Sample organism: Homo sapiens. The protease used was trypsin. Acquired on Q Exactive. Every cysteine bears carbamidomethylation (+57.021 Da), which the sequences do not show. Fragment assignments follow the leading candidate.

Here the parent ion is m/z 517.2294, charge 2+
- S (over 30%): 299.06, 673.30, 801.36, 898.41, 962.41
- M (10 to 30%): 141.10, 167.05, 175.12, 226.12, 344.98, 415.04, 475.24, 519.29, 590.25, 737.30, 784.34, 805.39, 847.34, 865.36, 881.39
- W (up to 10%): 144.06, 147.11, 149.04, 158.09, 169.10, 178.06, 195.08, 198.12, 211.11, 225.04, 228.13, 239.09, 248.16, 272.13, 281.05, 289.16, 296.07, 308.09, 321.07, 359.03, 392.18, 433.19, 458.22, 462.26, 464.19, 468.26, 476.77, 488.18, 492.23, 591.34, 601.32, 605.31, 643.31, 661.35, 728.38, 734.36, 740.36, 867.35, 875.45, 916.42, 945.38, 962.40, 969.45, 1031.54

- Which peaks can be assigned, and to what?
  y1 +R (175.12), y2 +N (289.16), y3 +W (475.24), y5 +M[+15.9949]D (737.30), y6 +Q (865.36), y6^2 (433.19), y7 +P (962.41), b2 +AP (169.10), y1-NH3 (158.09), y3-NH3 (458.22), y5-CH4SO (673.30), y6-CH4SO (801.36), y6-H2O (847.34), y7-CH4SO (898.41), y7-NH3 (945.38), a2 (141.10), PQM[+15.9949]D internal (488.18)

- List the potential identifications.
  APQM[+15.9949]DWNR
ID confidence: 0.99

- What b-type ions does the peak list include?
  b2.

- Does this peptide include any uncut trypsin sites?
  No missed sites.